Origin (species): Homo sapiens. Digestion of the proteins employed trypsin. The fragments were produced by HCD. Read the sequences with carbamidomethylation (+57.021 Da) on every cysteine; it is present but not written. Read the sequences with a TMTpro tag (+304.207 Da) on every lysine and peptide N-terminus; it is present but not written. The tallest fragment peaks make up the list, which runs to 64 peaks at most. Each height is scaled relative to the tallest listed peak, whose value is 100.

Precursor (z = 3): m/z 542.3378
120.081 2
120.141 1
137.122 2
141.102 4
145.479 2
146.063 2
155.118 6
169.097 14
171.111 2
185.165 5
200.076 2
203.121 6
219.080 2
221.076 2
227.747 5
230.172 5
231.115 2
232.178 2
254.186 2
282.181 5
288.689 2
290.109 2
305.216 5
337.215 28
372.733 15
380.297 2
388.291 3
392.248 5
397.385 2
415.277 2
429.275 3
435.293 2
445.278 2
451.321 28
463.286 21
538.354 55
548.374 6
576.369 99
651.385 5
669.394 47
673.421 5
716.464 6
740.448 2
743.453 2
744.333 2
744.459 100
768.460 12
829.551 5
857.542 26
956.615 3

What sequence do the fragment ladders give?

The precursor at m/z 542.3378 with charge 3+ has a neutral mass of 1623.992 Da.

y ions read from the C-terminal end; the starting point is water plus a proton (19.018):
y1 451.321: +432.303 = K(+304.21)
y2 538.354: +87.033 = S
y3 669.394: +131.040 = M
y4 768.460: +99.066 = V
From the final y ion to the whole peptide (MH+): 856.54 = a stretch of undetermined residues

b series from the N-terminal end, starting value H+ (1.007):
b1 392.248: +391.241 = S with the terminal +304.21
b2 463.286: +71.038 = A
b3 576.369: +113.083 = L/I
b4 673.421: +97.052 = P
b5 744.459: +71.038 = A
b6 857.542: +113.083 = L/I
b7 956.615: +99.073 = V
Whole peptide (MH+, less water) minus the last b ion: 650.37 = a stretch of undetermined residues

With a calculated mass of 1623.988 Da, SALPALVMSK is the matched peptide. These steps cannot tell L from I.

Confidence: confident, 99%
Matched peaks: internal-PA-CO 141.10; internal-PA 169.10; internal-VM-CO 203.12; internal-MS 219.08; internal-VM 231.12; internal-ALP 282.18; whole tag 305.22; b1 392.25; a2 435.29; b2-H2O 445.28; y1 451.32; b2 463.29; y2 538.35; a3 548.37; b3 576.37; y3-H2O 651.39; y3 669.39; b4 673.42; a5 716.46; b5 744.46; y4 768.46; a6 829.55; b6 857.54; b7 956.62